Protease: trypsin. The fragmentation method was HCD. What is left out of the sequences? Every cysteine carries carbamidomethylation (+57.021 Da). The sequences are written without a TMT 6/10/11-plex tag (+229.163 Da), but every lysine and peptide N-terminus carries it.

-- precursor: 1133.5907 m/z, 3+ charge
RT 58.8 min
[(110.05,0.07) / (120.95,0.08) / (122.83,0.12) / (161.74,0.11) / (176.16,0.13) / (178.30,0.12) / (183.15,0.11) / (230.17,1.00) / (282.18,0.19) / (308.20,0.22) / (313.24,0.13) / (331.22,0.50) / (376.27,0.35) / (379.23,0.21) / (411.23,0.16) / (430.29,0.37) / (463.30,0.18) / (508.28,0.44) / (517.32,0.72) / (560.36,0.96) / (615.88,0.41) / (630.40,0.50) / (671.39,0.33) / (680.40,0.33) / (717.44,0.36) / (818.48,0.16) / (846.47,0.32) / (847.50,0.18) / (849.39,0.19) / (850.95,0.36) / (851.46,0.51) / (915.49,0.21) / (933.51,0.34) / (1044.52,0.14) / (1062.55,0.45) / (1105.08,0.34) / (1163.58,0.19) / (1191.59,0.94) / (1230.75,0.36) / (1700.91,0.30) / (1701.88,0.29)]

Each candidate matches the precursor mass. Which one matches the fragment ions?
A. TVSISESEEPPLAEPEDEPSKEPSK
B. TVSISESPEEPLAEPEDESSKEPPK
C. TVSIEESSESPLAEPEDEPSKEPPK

(A)
Compare the matched b and y ions: 18 for A, 14 for B and 7 for C.

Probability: 99%
Fragment matches:
y1 376.27
y2 463.30
y3 560.36
y7 1230.75
y7++ 615.88
y8++ 680.40
y11 1700.91
y11++ 850.95
y12++ 915.49
b1 331.22
b2 430.29
b3 517.32
b4 630.40
b5 717.44
b6 846.47
b7 933.51
b8 1062.55
b9 1191.59
y4-H2O 671.39
internal PLA 282.18
internal PPL 308.20
internal PPLA 379.23
internal PPLAE 508.28
tag ion 230.17
y11++ isotope 851.46